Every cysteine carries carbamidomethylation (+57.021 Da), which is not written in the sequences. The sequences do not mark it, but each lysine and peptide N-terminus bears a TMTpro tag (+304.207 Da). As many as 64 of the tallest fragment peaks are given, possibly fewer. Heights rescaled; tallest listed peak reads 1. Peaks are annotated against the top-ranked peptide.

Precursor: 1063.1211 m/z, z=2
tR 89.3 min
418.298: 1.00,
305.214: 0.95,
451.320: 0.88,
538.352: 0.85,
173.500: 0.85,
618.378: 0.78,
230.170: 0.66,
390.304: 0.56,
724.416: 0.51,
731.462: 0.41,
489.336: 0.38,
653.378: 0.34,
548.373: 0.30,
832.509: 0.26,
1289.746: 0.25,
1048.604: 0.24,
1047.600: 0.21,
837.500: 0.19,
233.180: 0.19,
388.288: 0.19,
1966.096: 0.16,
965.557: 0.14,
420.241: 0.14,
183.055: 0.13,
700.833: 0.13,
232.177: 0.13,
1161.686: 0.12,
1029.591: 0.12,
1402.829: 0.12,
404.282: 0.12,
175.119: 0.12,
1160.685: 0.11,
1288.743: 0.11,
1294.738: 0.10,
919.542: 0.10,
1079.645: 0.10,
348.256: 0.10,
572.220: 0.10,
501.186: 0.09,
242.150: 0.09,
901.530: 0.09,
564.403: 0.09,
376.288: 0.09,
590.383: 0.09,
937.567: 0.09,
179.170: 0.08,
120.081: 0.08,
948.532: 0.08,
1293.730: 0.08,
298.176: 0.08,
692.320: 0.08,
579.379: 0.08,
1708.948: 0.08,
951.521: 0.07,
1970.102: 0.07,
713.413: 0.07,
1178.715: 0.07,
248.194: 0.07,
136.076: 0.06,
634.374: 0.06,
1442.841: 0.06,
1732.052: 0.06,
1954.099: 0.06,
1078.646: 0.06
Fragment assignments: int. QL = 242.150; cleaved tag = 305.214; a1 = 390.304; b1 = 418.298; y1 = 451.320; b2 = 489.336; y2 = 538.352; a3 = 590.383; b3 = 618.378; y3 = 653.378; y4 = 724.416; b4 = 731.462; b5 = 832.509; y5 = 837.500; b6-H2O = 901.530; b6 = 919.542; y6-NH3 = 948.532; y6 = 965.557; b7-H2O = 1029.591; b7 = 1047.600; b7 isotope = 1048.604; y7 = 1078.646; b8 = 1160.685; b8 isotope = 1161.686; b9 = 1288.743; y9 = 1293.730; y9 isotope = 1294.738
Peptide call: IAELTSQLQLADSK 99%
Error: -0.5 ppm | Intensity explained: 63% | Bonds covered: 13 of 13 | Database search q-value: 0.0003 | Organism: Rattus norvegicus | Measured neutral mass: 2124.228 Da

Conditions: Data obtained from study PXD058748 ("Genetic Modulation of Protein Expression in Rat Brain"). The material is from Rattus norvegicus. The sample: material: whole brain. Protease used: trypsin. Tandem mass spectra were obtained on Orbitrap Fusion by means of HCD fragmentation.